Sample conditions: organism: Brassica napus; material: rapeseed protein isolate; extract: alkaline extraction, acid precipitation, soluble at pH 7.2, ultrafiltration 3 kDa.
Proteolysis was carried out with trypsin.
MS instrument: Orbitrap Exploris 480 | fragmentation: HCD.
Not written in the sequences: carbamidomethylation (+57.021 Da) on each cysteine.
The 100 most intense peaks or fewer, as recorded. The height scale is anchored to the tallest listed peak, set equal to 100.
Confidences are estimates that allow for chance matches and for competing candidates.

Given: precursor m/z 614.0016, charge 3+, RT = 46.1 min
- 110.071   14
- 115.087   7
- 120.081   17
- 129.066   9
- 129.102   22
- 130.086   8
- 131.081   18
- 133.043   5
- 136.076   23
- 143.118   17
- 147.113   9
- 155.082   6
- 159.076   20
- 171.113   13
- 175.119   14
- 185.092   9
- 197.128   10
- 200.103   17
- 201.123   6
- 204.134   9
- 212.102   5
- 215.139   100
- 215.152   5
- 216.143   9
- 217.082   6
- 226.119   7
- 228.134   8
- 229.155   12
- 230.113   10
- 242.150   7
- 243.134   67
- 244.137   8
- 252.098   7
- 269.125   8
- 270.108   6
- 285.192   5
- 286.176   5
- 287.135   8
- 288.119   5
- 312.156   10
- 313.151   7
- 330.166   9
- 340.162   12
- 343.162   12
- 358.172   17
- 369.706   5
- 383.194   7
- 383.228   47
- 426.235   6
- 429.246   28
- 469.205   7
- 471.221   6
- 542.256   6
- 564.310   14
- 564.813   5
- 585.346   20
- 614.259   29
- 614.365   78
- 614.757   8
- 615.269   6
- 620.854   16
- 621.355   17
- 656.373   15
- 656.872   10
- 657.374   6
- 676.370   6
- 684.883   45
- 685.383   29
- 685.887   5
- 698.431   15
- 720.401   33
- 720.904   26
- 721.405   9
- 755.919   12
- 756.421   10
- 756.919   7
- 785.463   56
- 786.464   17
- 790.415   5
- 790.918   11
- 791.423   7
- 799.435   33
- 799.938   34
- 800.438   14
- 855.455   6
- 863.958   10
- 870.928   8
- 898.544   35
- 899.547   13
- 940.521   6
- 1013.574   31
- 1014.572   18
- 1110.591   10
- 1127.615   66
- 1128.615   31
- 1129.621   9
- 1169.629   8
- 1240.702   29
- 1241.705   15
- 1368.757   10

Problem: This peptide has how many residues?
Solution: 18 amino acid residues.

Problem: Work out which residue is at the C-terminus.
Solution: Lysine, i.e. K.

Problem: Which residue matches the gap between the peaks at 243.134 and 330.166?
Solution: It works out to 87.032, which fits serine (S) (residue mass 87.032).

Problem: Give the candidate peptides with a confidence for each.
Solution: LESAAGALNDLSLRPQGK
Assignment confidence: near certain, 99%

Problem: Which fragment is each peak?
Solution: 129.066 is int. AG | 129.102 is y1-18 | 130.086 is y1-17 | 131.081 is int. SA-28 | 147.113 is y1 | 159.076 is int. SA | 200.103 is int. AAG | 201.123 is int. LS | 204.134 is y2 | 212.102 is int. SAA-18 | 215.139 is a2 | 216.143 is a2 M+1 | 217.082 is int. ES | 226.119 is int. PQ | 228.134 is int. LN | 230.113 is int. SAA | 242.150 is int. GAL | 243.134 is b2 | 244.137 is b2 M+1 | 270.108 is int. ESA-18 | 287.135 is int. SAAG | 288.119 is int. ESA | 312.156 is b3-18 | 330.166 is b3 | 343.162 is int. LND | 383.194 is b4-18 | 429.246 is y4 | 564.310 is y10^2 | 564.813 is y10^2 M+1 | 585.346 is y5 | 620.854 is y11^2 | 621.355 is y11^2 M+1 | 656.373 is y12^2 | 656.872 is y12^2 M+1 | 657.374 is y12^2 M+2 | 676.370 is y13-17^2 | 684.883 is y13^2 | 685.383 is y13^2 M+1 | 685.887 is y13^2 M+2 | 698.431 is y6 | 720.401 is y14^2 | 720.904 is y14^2 M+1 | 721.405 is y14^2 M+2 | 755.919 is y15^2 | 756.421 is y15^2 M+1 | 756.919 is y15^2 M+2 | 785.463 is y7 | 786.464 is y7 M+1 | 790.918 is y16-17^2 | 791.423 is y16-17^2 M+1 | 799.435 is y16^2 | 799.938 is y16^2 M+1 | 800.438 is y16^2 M+2 | 863.958 is y17^2 | 898.544 is y8 | 899.547 is y8 M+1 | 1013.574 is y9 | 1014.572 is y9 M+1 | 1110.591 is y10-17 | 1127.615 is y10 | 1128.615 is y10 M+1 | 1129.621 is y10 M+2 | 1240.702 is y11 | 1241.705 is y11 M+1 | 1368.757 is y13